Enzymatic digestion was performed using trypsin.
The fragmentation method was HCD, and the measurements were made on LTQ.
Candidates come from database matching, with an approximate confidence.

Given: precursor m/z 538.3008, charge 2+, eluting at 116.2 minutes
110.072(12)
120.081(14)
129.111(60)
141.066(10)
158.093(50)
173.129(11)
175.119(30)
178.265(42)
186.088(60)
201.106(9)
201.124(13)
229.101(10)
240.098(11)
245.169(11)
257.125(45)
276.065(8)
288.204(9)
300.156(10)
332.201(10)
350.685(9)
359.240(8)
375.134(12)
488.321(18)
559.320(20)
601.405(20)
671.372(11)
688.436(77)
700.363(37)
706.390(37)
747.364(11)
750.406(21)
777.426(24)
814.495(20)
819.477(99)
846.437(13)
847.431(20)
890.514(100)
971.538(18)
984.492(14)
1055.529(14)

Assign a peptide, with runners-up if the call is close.
#1 NAAMSLSLLR: 99%

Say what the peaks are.
a2 158.093, int(SL-CO) 173.129, y1 175.119, b2 186.088, int(SL) 201.124, b3-NH3 240.098, b3 257.125, y2 288.204, y4 488.321, y5 601.405, y6 688.436, y7 819.477, y8 890.514
Probably mixed in: ADLAFAIAER [z=2] - b3 300.156, y5 559.320, y6 706.390, y7 777.426